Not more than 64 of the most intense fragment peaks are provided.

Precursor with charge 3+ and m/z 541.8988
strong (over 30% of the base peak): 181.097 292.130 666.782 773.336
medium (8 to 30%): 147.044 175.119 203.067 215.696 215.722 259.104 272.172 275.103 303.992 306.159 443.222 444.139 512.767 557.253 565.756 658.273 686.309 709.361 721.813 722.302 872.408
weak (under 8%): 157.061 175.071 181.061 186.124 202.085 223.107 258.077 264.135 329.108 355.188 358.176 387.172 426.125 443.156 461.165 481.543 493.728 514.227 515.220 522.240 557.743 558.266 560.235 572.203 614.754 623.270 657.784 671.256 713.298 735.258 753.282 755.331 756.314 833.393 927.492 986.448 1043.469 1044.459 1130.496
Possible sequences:
- YQSDSGNVSENHMR, 0.99
PTMs: none
Mass error: +0.1 ppm
From protein: Cytochrome P450 20A1 (CYP20A1, Q5E980)
Organism: Bos taurus
Observed mass: 1622.675 Da
Residues whose order the peaks leave open: Y1-Q2, E10-N11
Annotation: int(SD-CO) at 175.07, y1 at 175.12, int(SD) at 203.07, int(SGN) at 259.10, a2 at 264.14, b2-NH3 at 275.10, b2 at 292.13, y2 at 306.16, y6++ at 387.17, y3 at 443.22, y8++ at 493.73, y9++ at 522.24, y10++ at 565.76, y11-NH3++ at 614.75, y11++ at 623.27, y12-H2O++ at 657.78, y12-NH3++ at 658.27, y12++ at 666.78, y5 at 686.31, y13-H2O++ at 721.81, y13-NH3++ at 722.30, b7-NH3 at 735.26, y6-H2O at 755.33, y6-NH3 at 756.31, y6 at 773.34, y7 at 872.41, y8 at 986.45, y9 at 1043.47, y10 at 1130.50

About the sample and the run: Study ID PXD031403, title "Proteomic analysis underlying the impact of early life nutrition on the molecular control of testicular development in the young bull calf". The origin of the sample is Bos taurus. Testis tissue homogenized, digested with PreOmics iST kit; label-free DDA on Q Exactive HF-X with M-Class UPLC, C18 column, 85 min gradient. Experimental condition: material: testes parenchyma. Enzyme: trypsin. The experiment used HCD for fragmentation.